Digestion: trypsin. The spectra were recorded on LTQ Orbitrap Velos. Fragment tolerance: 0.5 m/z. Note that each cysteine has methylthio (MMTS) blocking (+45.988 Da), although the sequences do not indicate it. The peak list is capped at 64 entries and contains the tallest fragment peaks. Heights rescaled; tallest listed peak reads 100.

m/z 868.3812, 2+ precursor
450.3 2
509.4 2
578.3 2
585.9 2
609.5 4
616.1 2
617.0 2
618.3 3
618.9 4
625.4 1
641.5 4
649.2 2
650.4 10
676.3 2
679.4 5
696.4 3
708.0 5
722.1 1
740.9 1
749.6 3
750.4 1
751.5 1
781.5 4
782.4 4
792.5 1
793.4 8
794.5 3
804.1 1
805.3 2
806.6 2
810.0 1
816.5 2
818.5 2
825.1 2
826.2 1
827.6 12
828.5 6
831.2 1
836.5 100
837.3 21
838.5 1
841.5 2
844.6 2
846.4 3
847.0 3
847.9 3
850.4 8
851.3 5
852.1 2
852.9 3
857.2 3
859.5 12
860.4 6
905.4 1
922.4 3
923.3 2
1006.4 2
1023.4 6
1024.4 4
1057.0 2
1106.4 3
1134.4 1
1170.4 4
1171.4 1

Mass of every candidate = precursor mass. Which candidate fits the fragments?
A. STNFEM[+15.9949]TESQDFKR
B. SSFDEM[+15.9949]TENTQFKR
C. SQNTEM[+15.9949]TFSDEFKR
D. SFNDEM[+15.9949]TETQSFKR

The answer is B, SSFDEM[+15.9949]TENTQFKR.

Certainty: 99%
Labelled peaks: 450.3 [y3], 679.4 [y5], 793.4 [y6], 922.4 [y7], 1023.4 [y8], 1170.4 [y9], 585.9 [y9(2+)], 650.4 [y10(2+)], 1006.4 [y8-NH3], 859.5 [precursor-H2O(2+)], 794.5 [y6 M+1], 923.3 [y7 M+1], 1024.4 [y8 M+1], 1171.4 [y9 M+1]